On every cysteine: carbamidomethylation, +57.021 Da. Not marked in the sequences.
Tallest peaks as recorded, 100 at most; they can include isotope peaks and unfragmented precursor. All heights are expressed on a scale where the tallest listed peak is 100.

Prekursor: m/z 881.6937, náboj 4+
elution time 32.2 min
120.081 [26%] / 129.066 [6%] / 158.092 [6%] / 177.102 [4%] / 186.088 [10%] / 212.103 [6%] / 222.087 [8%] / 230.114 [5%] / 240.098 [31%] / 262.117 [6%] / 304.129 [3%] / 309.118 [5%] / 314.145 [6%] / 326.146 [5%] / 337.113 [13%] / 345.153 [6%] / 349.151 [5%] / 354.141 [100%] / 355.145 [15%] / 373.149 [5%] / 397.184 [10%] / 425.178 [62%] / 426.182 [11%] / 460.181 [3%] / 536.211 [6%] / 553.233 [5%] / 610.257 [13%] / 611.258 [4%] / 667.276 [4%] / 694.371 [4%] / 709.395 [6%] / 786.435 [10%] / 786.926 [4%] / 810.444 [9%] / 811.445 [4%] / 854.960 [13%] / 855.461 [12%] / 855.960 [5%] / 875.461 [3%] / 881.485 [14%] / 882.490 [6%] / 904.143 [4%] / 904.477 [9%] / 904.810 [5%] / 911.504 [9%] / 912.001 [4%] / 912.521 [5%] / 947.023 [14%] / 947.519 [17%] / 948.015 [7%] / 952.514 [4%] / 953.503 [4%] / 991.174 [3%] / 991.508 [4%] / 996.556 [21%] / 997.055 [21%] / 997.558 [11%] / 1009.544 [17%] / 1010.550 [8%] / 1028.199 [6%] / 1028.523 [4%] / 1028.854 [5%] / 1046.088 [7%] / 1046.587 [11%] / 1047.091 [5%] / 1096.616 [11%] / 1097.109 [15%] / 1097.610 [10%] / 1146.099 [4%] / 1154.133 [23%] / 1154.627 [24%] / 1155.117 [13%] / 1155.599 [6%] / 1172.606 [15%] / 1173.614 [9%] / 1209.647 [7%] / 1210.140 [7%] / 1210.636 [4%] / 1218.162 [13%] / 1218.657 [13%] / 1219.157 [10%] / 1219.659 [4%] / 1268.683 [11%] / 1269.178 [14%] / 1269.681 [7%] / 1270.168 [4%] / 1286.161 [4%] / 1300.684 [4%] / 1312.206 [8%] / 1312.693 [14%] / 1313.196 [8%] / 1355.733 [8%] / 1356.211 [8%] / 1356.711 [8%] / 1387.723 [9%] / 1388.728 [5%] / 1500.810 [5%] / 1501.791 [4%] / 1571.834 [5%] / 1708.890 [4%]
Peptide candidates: {"(pyro)-QQNAQGGFSSTQDTVVALHALSKYGAATFTRTGK": "secure, 99%"}
Chemical formula: C153H239N45O51 | Backbone bonds with an ion: 26 of 33 | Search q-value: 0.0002 | Source protein: Alpha-2-macroglobulin (A2M, P01023) | Protein positions: 1241-1274 | Neutral mass: 3522.746 Da | Order taken from the database: Q1-Q2, F29-K34
Interpreted peaks: 709.395 y6, 810.444 y7, 952.514 y9, 1009.544 y10, 1172.606 y11, 1300.684 y12, 1387.723 y13, 694.371 y13++, 1500.810 y14, 1571.834 y15, 786.435 y15++, 1708.890 y16, 854.960 y16++, 911.504 y17++, 947.023 y18++, 996.556 y19++, 1046.088 y20++, 1096.616 y21++, 1154.133 y22++, 1218.162 y23++, 1268.683 y24++, 1312.206 y25++, 1355.733 y26++, 904.143 y26+++, 991.174 y29+++, 240.098 b2, 354.141 b3, 425.178 b4, 553.233 b5, 610.257 b6, 667.276 b7, 1155.599 y11-NH3, 1209.647 y23-NH3++, 222.087 b2-H2O, 337.113 b3-NH3, 536.211 b5-NH3, 212.103 a2, 326.146 a3, 397.184 a4, 129.066 int GA, 158.092 int NA-CO, 186.088 int NA, 230.114 int TQ, 262.117 int GGF, 314.145 int QNA, 349.151 int GGFS, 120.081 imm F, 355.145 b3 M+1, 426.182 b4 M+1, 611.258 b6 M+1, 811.445 y7 M+1, 855.461 y16++ M+1, 855.960 y16++ M+2, 904.477 y26+++ M+1, 904.810 y26+++ M+2, 912.001 y17++ M+1, 947.519 y18++ M+1, 948.015 y18++ M+2, 991.508 y29+++ M+1, 997.055 y19++ M+1, 997.558 y19++ M+2, 1010.550 y10 M+1, 1046.587 y20++ M+1, 1047.091 y20++ M+2, 1097.109 y21++ M+1, 1097.610 y21++ M+2, 1154.627 y22++ M+1, 1173.614 y11 M+1, 1210.140 y23-NH3++ M+1, 1210.636 y23-NH3++ M+2, 1218.657 y23++ M+1, 1219.157 y23++ M+2, 1219.659 y23++ M+3, 1269.178 y24++ M+1, 1269.681 y24++ M+2, 1388.728 y13 M+1

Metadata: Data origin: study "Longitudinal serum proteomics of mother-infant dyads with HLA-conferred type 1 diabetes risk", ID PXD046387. Sample species: Homo sapiens. Protein cleavage by trypsin. The instrument in this experiment was Q Exactive HF; ions were fragmented by HCD.